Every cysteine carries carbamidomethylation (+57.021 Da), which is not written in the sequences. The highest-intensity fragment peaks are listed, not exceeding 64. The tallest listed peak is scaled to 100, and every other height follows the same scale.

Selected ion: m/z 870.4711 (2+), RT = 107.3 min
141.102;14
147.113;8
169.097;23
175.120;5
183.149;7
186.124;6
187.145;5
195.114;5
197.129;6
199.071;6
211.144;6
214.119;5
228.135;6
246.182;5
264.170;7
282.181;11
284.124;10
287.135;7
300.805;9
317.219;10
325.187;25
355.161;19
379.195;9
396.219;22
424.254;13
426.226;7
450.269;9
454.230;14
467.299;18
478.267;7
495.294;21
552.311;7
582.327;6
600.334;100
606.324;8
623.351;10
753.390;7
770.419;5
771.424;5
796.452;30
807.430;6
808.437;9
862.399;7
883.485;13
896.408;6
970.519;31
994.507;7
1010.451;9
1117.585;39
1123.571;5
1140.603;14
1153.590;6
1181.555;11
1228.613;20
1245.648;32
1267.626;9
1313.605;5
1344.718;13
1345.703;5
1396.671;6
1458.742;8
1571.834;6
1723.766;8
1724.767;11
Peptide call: APLNVQFSSPVPGEAVK
Reliability: 99%
Theoretical neutral mass: 1738.9254 Da
Backbone bonds with an ion: 12 of 16
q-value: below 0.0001
Taxon: Rattus norvegicus
Annotation:
| m/z | ion |
|---|---|
| 147.113 | y1 |
| 246.182 | y2 |
| 317.219 | y3 |
| 600.334 | y6 |
| 796.452 | y8 |
| 883.485 | y9 |
| 970.519 | y10 |
| 1117.585 | y11 |
| 1245.648 | y12 |
| 1344.718 | y13 |
| 1458.742 | y14 |
| 1571.834 | y15 |
| 169.097 | b2 |
| 282.181 | b3 |
| 396.219 | b4 |
| 495.294 | b5 |
| 623.351 | b6 |
| 770.419 | b7 |
| 1140.603 | b11 |
| 582.327 | y6-H2O |
| 1228.613 | y12-NH3 |
| 264.170 | b3-H2O |
| 379.195 | b4-NH3 |
| 478.267 | b5-NH3 |
| 606.324 | b6-NH3 |
| 753.390 | b7-NH3 |
| 1123.571 | b11-NH3 |
| 141.102 | a2 |
| 467.299 | a5 |
| 183.149 | PL-CO internal |
| 186.124 | NV-CO internal |
| 197.129 | PV internal |
| 211.144 | PL internal |
| 214.119 | NV internal |
| 228.135 | LN internal |
| 284.124 | PGE internal |
| 325.187 | PLN internal |
| 355.161 | PGEA internal |
| 424.254 | PLNV internal |
| 454.230 | PGEAV internal |
| 552.311 | PLNVQ internal |
| 771.424 | b7 M+1 |

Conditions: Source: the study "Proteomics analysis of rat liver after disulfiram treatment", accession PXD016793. Sampled organism(s): Rattus norvegicus. Recorded for this sample: strain: Sprague-Dawley; material: liver; treatment: none (standard diet alone); dose: 0 mg/kg body weight; medium: standard diet; time: 12 weeks. Digestion of the proteins employed trypsin. The mass spectrometer used was Q Exactive, with HCD as the fragmentation method.